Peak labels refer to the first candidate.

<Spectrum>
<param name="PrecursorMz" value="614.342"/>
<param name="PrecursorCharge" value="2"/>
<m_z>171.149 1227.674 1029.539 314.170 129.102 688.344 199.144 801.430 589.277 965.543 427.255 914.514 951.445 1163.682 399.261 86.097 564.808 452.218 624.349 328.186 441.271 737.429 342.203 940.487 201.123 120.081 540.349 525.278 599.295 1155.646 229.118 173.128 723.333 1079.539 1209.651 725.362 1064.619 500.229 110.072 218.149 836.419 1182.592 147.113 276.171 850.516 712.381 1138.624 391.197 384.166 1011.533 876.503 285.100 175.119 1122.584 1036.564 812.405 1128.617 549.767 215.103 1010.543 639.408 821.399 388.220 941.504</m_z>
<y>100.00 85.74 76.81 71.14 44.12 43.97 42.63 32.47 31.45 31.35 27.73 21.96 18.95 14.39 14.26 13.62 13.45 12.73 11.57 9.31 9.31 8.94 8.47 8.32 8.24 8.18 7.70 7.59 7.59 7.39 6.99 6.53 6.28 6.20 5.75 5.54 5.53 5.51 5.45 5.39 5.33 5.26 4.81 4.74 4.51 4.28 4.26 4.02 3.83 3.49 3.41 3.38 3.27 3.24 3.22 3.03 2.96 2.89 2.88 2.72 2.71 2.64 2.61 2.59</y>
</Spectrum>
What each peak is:
ion	m/z
Imm-L/I	86.10
Imm-H	110.07
a2	171.15
b2	199.14
y2-NH3	201.12
int(VD)	215.10
y2	218.15
int(DL)	229.12
int(HM(+15.99))	285.10
b3	314.17
int(VDL)	328.19
int(DLI)	342.20
y4-CH4SO	388.22
a4	399.26
b4	427.26
int(VDLI)	441.27
y4	452.22
int(HM(+15.99)SK)	500.23
y5-CH4SO	525.28
y10 2+	564.81
y5	589.28
y6-CH4SO	624.35
b6	639.41
y6	688.34
y7-CH4SO	737.43
y7	801.43
y8-CH4SO	850.52
y8	914.51
y9-CH4SO	965.54
b9	1010.54
y9-H2O	1011.53
y9	1029.54
y10	1128.62
b10	1138.62
precursor	1227.67
Plausible peptides:
1. VVDLIVHM(+15.99)SKA (confident)
Elemental formula: C54H94N14O16S; Observed mass: 1226.669 Da

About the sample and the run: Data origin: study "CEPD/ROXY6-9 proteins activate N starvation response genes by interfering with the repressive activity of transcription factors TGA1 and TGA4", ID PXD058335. Organism(s): Arabidopsis thaliana. Sample conditions: strain: Col-0; material: root; treatment: biotin 150 µM, 1 h; extract: streptavidin pull-down of biotinylated proteins. Protease: trypsin. Analysis was carried out on Q Exactive HF. Peaks come from MaxQuant's processed lists, in which most multiply charged fragments are given as 1+.